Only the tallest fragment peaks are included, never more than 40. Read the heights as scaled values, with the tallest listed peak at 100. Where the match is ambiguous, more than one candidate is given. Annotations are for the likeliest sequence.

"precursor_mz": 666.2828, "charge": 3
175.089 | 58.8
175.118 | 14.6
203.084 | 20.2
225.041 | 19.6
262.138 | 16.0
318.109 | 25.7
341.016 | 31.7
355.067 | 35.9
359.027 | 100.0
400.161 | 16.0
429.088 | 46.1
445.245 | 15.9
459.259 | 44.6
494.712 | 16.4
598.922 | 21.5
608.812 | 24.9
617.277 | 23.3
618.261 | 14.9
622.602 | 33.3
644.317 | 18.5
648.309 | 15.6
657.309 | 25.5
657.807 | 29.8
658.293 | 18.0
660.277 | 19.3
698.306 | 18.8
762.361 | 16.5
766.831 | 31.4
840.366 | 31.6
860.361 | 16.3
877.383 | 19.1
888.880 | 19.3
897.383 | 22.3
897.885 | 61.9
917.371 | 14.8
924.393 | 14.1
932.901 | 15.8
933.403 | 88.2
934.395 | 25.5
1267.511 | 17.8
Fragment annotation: none
Assignment: unknown

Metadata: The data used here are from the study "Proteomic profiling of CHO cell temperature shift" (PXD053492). Biological source: Cricetulus griseus. Proteolytic enzyme: trypsin. Fragmentation by HCD; spectra measured on Orbitrap Eclipse.